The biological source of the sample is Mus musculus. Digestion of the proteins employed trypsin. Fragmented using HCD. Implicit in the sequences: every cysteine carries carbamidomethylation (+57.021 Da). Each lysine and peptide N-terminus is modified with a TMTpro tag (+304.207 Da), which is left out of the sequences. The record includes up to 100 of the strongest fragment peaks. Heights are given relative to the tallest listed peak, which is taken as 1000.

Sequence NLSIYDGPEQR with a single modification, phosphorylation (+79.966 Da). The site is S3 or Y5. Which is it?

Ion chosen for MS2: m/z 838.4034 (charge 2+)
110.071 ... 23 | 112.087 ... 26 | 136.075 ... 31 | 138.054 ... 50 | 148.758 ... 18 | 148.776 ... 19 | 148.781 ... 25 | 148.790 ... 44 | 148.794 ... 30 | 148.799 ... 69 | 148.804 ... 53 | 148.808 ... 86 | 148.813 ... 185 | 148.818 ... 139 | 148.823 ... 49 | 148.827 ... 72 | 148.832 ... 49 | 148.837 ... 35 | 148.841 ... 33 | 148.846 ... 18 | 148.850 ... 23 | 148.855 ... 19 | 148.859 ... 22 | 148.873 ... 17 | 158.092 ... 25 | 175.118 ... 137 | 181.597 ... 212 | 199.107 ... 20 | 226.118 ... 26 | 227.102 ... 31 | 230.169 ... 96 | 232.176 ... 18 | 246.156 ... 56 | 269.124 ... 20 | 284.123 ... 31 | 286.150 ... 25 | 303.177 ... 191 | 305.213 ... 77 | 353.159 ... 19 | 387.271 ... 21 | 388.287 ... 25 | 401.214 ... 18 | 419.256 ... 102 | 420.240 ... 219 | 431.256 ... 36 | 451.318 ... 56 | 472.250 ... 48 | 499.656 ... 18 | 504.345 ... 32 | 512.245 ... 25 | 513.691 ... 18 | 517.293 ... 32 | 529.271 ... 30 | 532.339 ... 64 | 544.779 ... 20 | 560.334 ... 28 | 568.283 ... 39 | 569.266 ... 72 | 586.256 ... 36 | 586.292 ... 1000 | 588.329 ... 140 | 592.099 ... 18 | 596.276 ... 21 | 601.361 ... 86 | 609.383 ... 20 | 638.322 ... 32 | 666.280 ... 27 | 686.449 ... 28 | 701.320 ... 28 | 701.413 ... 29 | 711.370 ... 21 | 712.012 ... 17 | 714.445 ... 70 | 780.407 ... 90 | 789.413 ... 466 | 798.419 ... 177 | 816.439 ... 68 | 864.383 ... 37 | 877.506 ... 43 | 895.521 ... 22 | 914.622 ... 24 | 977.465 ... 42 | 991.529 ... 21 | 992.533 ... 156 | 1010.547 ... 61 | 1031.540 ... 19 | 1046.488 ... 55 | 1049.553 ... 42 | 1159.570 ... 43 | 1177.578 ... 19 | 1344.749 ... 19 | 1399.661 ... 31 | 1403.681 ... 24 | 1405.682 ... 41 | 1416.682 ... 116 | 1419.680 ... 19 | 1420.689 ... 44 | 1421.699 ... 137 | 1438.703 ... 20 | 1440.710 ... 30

A fit to y7 at 864.383 and y8 at 977.465 is obtained with S3 and not with Y5. The position is S3, as in NLS(+79.97)IYDGPEQR.

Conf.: 99%
Explained peaks:
imm. R-17	112.087
imm. Y	136.075
y1-17	158.092
y1	175.118
internal-PE-28	199.107
internal-PE	227.102
internal-GPE	284.123
y2-17	286.150
y2	303.177
cleaved tag	305.213
b1	419.256
a2	504.345
y4-17	512.245
y4	529.271
b2	532.339
y5-18	568.283
y5-17	569.266
y5	586.292
b3-98	601.361
y6	701.320
b4-98	714.445
p-98(2+)	789.413
y7	864.383
b5-98	877.506
y8	977.465
b6-98	992.533
y9-98	1046.488
b7-98	1049.553
y10-98	1159.570